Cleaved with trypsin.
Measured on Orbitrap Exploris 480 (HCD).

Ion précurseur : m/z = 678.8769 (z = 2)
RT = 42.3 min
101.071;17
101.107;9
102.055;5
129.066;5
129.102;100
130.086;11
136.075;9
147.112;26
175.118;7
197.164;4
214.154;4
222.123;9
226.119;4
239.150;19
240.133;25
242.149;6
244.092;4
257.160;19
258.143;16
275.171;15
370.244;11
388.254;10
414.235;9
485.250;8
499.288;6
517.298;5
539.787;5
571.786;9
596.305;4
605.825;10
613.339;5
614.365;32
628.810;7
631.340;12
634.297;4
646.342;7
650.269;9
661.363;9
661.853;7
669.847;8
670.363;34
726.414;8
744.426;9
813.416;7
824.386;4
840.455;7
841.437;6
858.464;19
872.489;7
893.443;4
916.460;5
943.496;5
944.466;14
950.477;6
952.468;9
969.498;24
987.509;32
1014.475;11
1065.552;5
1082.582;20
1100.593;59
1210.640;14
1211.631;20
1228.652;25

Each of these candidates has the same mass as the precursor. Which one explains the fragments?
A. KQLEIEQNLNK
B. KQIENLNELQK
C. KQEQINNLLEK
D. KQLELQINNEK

Pick B, KQIENLNELQK. Tally of matched b and y ions: 10 for A, 20 for B, 6 for C and 10 for D.

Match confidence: 99%
Fragment matches: {"101.071": "immonium Q", "101.107": "a1", "102.055": "immonium E", "129.102": "y1-H2O", "130.086": "y1-NH3", "147.112": "y1", "214.154": "QI-CO internal", "239.150": "b2-H2O", "240.133": "b2-NH3", "242.149": "QI internal", "244.092": "EN internal", "257.160": "b2", "258.143": "y2-NH3", "275.171": "y2", "370.244": "b3", "388.254": "y3", "485.250": "b8++", "499.288": "b4", "517.298": "y4", "596.305": "b5-NH3", "605.825": "b10++", "631.340": "y5", "670.363": "prec-NH3++", "726.414": "b6", "744.426": "y6", "840.455": "b7", "841.437": "y7-NH3", "858.464": "y7", "952.468": "b8-NH3", "969.498": "b8", "987.509": "y8", "1065.552": "b9-NH3", "1082.582": "b9", "1100.593": "y9", "1210.640": "b10", "1211.631": "y10-NH3", "1228.652": "y10"}